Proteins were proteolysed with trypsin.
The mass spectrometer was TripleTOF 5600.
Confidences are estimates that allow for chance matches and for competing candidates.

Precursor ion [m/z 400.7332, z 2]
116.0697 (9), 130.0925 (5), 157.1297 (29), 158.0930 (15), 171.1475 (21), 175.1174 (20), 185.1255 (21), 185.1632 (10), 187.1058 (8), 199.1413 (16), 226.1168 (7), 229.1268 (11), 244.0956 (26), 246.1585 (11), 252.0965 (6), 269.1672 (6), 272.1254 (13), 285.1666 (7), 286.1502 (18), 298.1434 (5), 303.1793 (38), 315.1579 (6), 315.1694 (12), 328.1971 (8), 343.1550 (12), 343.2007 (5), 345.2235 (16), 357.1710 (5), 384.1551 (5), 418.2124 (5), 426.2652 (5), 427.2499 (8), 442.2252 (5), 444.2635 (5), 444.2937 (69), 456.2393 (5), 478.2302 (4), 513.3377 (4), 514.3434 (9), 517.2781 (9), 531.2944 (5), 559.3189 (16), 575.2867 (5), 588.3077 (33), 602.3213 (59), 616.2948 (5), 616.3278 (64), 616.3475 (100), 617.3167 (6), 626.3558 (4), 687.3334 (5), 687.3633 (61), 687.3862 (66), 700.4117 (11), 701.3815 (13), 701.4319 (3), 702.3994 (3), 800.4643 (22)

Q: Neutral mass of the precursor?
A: The expression (m/z − 1.00728) × 2 evaluates to 799.452 Da.

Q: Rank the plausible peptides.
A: IAGDVVAR, confident, 99%

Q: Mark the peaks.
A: a2 157.1297 | y1-NH3 158.0930 | int(VV-CO) 171.1475 | y1 175.1174 | b2 185.1255 | int(VV) 199.1413 | y2-NH3 229.1268 | int(AGD) 244.0956 | y2 246.1585 | int(GDV) 272.1254 | y3-NH3 328.1971 | int(AGDV) 343.1550 | y3 345.2235 | b4 357.1710 | y4-NH3 427.2499 | y4 444.2937 | b5 456.2393 | y5 559.3189 | y6 616.3475 | b7 626.3558 | y7 687.3862 | p 800.4643

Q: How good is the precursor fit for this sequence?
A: The calculated m/z comes out at 400.7349, for an error of -4.2 ppm.